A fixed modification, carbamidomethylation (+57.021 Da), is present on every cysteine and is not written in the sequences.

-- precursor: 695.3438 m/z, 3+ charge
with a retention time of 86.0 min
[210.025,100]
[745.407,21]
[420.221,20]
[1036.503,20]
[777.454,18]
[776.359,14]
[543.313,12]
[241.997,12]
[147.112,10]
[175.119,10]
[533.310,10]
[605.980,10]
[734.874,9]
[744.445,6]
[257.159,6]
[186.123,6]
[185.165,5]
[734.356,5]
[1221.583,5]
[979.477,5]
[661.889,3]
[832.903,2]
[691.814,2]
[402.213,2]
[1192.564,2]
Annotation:
y1 147.11
y5 543.31
y9 979.48
y10 1036.50
y12 1221.58
y15++ 776.36
y16++ 832.90
b3 257.16
b4 420.22
b5 533.31
b4-H2O 402.21
Putative peptide: AGKYIGICGQGPSDHPDLAK
Reliability: fairly confident
PTMs: only the fixed ones | Chemical formula: C90H142N26O29S | Calculated monoisotopic mass: 2083.0157 Da | Mass error: -2.9 ppm | Intensity explained: 34% | Cleavages seen: 8 of 19 | From protein: Phosphoenolpyruvate synthase (ppsA, Q88L53) | Location: 741-760 | Taxon: Pseudomonas putida | Neutral mass: 2083.010 Da

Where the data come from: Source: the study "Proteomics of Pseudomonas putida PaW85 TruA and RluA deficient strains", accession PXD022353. The sample was prepared from Pseudomonas putida KT2440. Conditions of this sample: strain: PaW85 (KT2440 isogenic); material: whole cells; genotype: truA deletion; medium: M9 glucose + casamino acids; time: mid-log phase. Enzymatic digestion was performed using trypsin. Mass spectrometer: LTQ Orbitrap XL.